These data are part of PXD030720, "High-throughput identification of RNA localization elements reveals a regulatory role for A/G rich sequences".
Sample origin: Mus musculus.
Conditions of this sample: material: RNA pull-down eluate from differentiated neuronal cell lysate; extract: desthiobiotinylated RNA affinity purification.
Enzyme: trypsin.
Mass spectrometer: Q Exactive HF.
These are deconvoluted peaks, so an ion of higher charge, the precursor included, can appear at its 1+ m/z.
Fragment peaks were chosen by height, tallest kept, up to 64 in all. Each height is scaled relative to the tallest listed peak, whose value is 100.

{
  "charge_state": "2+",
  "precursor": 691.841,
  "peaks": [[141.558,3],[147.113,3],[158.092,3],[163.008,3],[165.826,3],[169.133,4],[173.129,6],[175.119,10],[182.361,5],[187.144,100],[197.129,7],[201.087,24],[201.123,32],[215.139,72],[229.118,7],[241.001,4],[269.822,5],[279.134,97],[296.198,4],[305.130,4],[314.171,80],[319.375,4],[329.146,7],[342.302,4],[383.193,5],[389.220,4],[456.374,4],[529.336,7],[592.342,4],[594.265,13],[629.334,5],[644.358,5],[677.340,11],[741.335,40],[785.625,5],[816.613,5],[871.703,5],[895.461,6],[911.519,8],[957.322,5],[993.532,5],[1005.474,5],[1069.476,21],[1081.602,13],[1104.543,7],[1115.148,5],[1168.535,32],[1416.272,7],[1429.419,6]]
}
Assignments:
- 158.09: y1-NH3
- 175.12: y1
- 187.14: a2
- 197.13: b2-H2O
- 215.14: b2
- 296.20: b3-H2O
- 305.13: y2-NH3
- 329.15: internal VND
- 594.27: y5
- 677.34: y6-CH4SO
- 741.34: y6
- 1005.47: y9-CH4SO
- 1069.48: y9
- 1104.54: y10-CH4SO
- 1168.54: y10
Interpretation: TIVNDVFQGSM(+15.99)R
Confidence in the match: fairly high
Modified residues: oxidation on M11; Share of listed intensity explained: 46%; Backbone bonds with an ion: 5 of 11; Protein: Ubiquitin carboxyl-terminal hydrolase 39 (Usp39, Q3TIX9); Position in protein: 342-353; Precursor neutral mass: 1381.667 Da; Stretches of unproven order: T1-I2, N4-V6, Q8-M11